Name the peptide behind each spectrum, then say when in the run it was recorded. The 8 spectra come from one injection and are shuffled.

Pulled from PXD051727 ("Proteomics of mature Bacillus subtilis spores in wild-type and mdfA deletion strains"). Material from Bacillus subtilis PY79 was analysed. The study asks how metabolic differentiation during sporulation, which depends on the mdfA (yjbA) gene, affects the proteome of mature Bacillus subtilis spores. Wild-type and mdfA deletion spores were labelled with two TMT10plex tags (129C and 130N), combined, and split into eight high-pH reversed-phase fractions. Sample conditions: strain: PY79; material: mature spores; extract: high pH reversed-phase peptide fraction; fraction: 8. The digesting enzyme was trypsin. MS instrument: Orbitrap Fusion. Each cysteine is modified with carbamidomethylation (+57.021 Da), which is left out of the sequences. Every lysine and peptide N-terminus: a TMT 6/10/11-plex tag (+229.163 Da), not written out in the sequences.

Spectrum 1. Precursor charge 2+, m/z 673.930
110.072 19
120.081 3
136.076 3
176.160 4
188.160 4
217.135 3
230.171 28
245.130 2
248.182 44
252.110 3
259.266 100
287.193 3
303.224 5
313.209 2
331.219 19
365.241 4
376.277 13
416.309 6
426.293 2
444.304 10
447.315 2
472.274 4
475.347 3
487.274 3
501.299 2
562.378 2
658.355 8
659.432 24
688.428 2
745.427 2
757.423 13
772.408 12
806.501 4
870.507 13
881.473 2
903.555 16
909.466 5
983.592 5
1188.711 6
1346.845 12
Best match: TIPFPSVK
ID confidence: 90%
Other possibilities: none
Peak annotations: 376.28: y1, 475.35: y2, 562.38: y3, 659.43: y4, 806.50: y5, 903.56: y6, 331.22: b1, 444.30: b2, 688.43: b4, 426.29: b2-H2O, 303.22: a1, 416.31: a2, 1346.85: prec, 120.08: immonium F, 230.17: whole tag
tR = 67.8 min

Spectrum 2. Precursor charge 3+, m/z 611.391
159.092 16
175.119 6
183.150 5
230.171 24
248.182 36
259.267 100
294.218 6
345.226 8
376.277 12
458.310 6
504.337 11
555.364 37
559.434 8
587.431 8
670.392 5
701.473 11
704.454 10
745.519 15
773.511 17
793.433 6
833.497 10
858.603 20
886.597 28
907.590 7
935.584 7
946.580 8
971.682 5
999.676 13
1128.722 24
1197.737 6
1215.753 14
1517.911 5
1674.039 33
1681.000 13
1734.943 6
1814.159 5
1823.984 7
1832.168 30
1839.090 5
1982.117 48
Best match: KWLLESLQK
ID confidence: 99%
Other possibilities: none
Peak annotations: 376.28: y1, 504.34: y2, 704.45: y4, 833.50: y5, 946.58: y6, 587.43: b1, 294.22: b1++, 773.51: b2, 886.60: b3, 999.68: b4, 1128.72: b5, 1215.75: b6, 1197.74: b6-H2O, 559.43: a1, 745.52: a2, 858.60: a3, 971.68: a4, 1832.17: prec, 159.09: immonium W, 230.17: whole tag
tR = 74.6 min

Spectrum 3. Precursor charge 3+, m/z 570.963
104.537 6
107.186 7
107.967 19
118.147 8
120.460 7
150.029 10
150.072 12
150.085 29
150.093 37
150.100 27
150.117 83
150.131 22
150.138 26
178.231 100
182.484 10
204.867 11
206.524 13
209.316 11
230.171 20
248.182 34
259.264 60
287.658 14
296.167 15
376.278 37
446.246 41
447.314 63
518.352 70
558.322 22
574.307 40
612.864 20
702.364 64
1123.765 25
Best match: SEQQM[Oxidation]TNEAAK
ID confidence: 99%
Other possibilities: none
Peak annotations: 376.28: y1, 447.31: y2, 518.35: y3, 446.25: b2, 574.31: b3, 702.36: b4, 230.17: whole tag
tR = 16.0 min

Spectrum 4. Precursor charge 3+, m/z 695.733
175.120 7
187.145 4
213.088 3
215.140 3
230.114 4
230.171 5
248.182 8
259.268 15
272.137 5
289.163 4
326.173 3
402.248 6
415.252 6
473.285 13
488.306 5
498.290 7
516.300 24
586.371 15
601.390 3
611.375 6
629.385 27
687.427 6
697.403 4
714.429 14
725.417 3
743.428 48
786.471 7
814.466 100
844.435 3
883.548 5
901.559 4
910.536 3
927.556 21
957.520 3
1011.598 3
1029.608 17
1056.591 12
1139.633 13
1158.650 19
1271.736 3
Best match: GQTLNALETLTQLALNR
ID confidence: 99%
Other possibilities: none
Peak annotations: 175.12: y1, 289.16: y2, 402.25: y3, 473.29: y4, 586.37: y5, 714.43: y6, 1029.61: y9, 1158.65: y10, 1271.74: y11, 415.25: b2, 516.30: b3, 629.39: b4, 743.43: b5, 814.47: b6, 927.56: b7, 1056.59: b8, 272.14: y2-NH3, 697.40: y6-NH3, 1011.60: y9-H2O, 498.29: b3-H2O, 611.38: b4-H2O, 725.42: b5-H2O, 1139.63: b9-H2O, 488.31: a3, 601.39: a4, 786.47: a6, 187.15: internal-TL-CO, 215.14: internal-TL, 230.11: internal-QT, 230.17: whole tag
tR = 108.6 min

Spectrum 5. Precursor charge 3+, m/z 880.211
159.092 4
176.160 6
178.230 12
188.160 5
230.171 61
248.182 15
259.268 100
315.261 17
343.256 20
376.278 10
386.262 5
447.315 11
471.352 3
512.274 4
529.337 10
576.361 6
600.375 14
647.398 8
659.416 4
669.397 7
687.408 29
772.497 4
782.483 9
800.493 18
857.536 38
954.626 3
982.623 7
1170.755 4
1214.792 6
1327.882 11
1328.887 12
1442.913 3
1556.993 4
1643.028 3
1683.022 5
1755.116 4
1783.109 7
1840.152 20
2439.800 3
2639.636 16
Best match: IWASIPVSIDLKPIAEAK
ID confidence: 99%
Other possibilities: none
Peak annotations: 376.28: y1, 447.32: y2, 576.36: y3, 647.40: y4, 857.54: y6, 1214.79: y7, 1327.88: y8, 1442.91: y9, 1643.03: y11, 343.26: b1, 529.34: b2, 600.38: b3, 687.41: b4, 800.49: b5, 669.40: b4-H2O, 782.48: b5-H2O, 315.26: a1, 659.42: a4, 772.50: a5, 471.35: internal-LK, 512.27: internal-PVSID, 159.09: immonium W, 230.17: whole tag, 1328.89: y8 isotope
tR = 103.0 min

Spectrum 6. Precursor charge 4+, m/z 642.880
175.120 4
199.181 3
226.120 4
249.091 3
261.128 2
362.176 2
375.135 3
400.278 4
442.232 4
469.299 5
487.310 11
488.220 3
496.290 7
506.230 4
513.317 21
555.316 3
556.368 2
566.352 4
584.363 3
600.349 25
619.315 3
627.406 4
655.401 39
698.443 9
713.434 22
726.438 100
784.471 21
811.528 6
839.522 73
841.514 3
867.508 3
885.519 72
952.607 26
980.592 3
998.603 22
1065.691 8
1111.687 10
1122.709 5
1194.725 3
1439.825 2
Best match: GISPAALIIGSTM[Oxidation]LITALSPQIR
ID confidence: 99%
Other possibilities: none
Peak annotations: 175.12: y1, 513.32: y4, 600.35: y5, 713.43: y6, 784.47: y7, 885.52: y8, 998.60: y9, 1111.69: y10, 400.28: b2, 487.31: b3, 584.36: b4, 655.40: b5, 726.44: b6, 839.52: b7, 952.61: b8, 1065.69: b9, 1122.71: b10, 496.29: y4-NH3, 867.51: y8-H2O, 980.59: y9-H2O, 1194.73: y11-CH4SO, 469.30: b3-H2O, 566.35: b4-H2O, 1439.83: b13-H2O, 556.37: a4, 627.41: a5, 698.44: a6, 811.53: a7, 226.12: internal-PQ, 249.09: internal-TM[Oxidation], 261.13: internal-M[Oxidation]L, 362.18: internal-TM[Oxidation]L
tR = 123.3 min

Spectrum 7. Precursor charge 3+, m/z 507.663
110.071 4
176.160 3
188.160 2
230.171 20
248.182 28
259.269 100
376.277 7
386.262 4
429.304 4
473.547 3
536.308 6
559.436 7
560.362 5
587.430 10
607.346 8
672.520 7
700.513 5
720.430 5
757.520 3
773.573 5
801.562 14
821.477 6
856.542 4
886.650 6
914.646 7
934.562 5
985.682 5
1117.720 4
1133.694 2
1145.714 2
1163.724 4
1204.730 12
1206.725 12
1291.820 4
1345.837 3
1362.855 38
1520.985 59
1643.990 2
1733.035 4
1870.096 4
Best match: KITLACK
ID confidence: 99%
Other possibilities: none
Peak annotations: 376.28: y1, 536.31: y2, 607.35: y3, 720.43: y4, 821.48: y5, 934.56: y6, 587.43: b1, 700.51: b2, 801.56: b3, 914.65: b4, 985.68: b5, 1145.71: b6, 559.44: a1, 672.52: a2, 773.57: a3, 886.65: a4, 1117.72: a6, 1520.99: prec, 230.17: whole tag
tR = 44.1 min

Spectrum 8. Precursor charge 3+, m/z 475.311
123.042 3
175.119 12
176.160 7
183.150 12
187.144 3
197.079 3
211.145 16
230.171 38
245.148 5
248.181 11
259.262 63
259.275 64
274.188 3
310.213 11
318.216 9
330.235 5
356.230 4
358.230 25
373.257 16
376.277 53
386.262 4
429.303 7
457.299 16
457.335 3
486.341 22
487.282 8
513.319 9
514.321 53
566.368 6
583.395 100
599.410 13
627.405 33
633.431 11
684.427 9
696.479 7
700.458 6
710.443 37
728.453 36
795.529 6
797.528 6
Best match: QVGLTLPLVVR
ID confidence: 99%
Other possibilities: none
Peak annotations: 175.12: y1, 274.19: y2, 373.26: y3, 486.34: y4, 583.40: y5, 696.48: y6, 797.53: y7, 358.23: b1, 457.30: b2, 514.32: b3, 627.41: b4, 728.45: b5, 356.23: y3-NH3, 566.37: y5-NH3, 710.44: b5-H2O, 330.24: a1, 429.30: a2, 599.41: a4, 700.46: a5, 183.15: internal-LP-CO, 211.15: internal-LP, 310.21: internal-PLV, 230.17: whole tag
tR = 81.5 min